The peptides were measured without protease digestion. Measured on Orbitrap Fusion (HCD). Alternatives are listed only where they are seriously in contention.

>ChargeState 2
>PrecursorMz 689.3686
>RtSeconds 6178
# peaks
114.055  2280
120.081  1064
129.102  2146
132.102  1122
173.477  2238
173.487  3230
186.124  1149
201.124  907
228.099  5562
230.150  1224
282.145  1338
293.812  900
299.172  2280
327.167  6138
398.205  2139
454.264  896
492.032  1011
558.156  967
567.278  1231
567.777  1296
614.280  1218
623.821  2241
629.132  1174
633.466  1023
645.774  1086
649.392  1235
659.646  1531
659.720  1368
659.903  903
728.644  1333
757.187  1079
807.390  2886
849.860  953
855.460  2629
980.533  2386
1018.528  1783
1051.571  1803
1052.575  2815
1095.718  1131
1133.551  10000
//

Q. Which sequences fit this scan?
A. (+42.01)-ANVADTKLYDIL - 99%

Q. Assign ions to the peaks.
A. {"y1": 132.102, "y8": 980.533, "y9": 1051.571, "b1": 114.055, "b2": 228.099, "b3": 327.167, "b4": 398.205, "b6": 614.280, "b8": 855.460, "b9": 1018.528, "b10": 1133.551, "b10++": 567.278, "b11++": 623.821, "a3": 299.172, "internal-TK": 230.150, "b10++ isotope": 567.777}

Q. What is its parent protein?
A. DnaJ homolog subfamily A member 2 (DNAJA2, O60884), residues 2 to 13.

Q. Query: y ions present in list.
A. y1, y8 and y9.

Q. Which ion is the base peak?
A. m/z 1133.551 represents b10, namely the first 10 residues (ANVADTKLYD), charge 1+.